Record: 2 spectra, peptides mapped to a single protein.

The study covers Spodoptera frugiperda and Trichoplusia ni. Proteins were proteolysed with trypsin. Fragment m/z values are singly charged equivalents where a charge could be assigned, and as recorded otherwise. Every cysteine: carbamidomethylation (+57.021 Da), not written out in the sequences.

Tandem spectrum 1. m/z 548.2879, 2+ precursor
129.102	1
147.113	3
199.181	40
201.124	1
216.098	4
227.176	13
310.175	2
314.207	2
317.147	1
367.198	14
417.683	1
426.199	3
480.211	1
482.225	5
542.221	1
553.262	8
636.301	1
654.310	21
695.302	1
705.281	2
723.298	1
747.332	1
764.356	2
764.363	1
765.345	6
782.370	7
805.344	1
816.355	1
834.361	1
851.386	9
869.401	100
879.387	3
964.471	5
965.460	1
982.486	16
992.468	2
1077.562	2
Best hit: LLSQTADGYK (99%)
Fragment annotation:
869.401  y8+
199.181  a2+
654.310  y6+
982.486  y9+
367.198  y3+
227.176  b2+
851.386  y8-H2O+
553.262  y5+
782.370  y7+
765.345  y7-NH3+
964.471  y9-H2O+
482.225  y4+
216.098  internal SQ
426.199  y8-H2O++
147.113  y1+
764.356  y7-H2O+
310.175  y2+
314.207  b3+
201.124  internal LS
317.147  internal SQT
965.460  y9-NH3+
129.102  y1-H2O+
636.301  y6-H2O+

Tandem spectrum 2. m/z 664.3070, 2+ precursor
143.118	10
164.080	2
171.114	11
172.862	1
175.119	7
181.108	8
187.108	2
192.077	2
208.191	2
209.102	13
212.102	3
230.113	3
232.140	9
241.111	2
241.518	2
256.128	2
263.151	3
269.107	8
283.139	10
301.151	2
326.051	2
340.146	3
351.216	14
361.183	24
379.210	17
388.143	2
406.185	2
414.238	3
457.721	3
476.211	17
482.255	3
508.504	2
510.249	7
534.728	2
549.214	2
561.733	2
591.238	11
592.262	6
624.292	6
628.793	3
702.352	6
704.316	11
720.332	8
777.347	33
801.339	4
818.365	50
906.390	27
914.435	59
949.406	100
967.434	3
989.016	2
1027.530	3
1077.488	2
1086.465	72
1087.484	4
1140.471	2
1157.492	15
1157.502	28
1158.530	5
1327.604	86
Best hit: AVAHMNIDDEGR (99%)
Fragment annotation:
949.406  y8+
1327.604  p+
1086.465  y9+
818.365  y7+
1157.502  y10+
361.183  y3+
379.210  b4+
476.211  y4+
351.216  a4+
209.102  internal AH
171.114  b2+
591.238  y5+
704.316  y6+
143.118  a2+
232.140  y2+
269.107  internal HM
181.108  internal AH-CO
510.249  b5+
175.119  y1+
624.292  b6+
801.339  y7-NH3+
340.146  internal AHM
628.793  y11++
482.255  a5+
967.434  b9+
1140.471  y10-NH3+
534.728  y9-H2O++
241.111  internal HM-CO

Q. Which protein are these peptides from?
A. Uncharacterized protein LOC113509034 isoform X3 (LOC113509034, A0A7E5X655, Trichoplusia ni).

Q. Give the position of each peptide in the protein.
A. LLSQTADGYK (666-675), AVAHMNIDDEGR (1064-1075).

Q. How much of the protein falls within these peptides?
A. Covered residues: 22/1104 (2%).